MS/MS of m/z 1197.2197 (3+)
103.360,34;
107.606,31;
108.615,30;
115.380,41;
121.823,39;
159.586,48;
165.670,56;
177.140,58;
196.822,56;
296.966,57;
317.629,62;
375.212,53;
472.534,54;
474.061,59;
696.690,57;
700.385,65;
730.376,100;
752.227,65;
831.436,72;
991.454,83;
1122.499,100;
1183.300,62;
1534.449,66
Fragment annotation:
ion	m/z
b4	730.376
b5	831.436
b6	991.454
b7	1122.499
Match: [TMT6plex]-EELETC[Carbamidomethyl]MINQAPGC[Carbamidomethyl]PEYSILSFM[Oxidation]GAFHGR (uncertain)
Precursor neutral mass: 3588.637 Da

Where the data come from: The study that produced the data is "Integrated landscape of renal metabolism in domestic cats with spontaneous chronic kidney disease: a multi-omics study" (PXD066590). Source organism: Felis catus. Conditions of this sample: material: kidney cortex. Proteins were proteolysed with trypsin. MS/MS acquired on Orbitrap Fusion Lumos.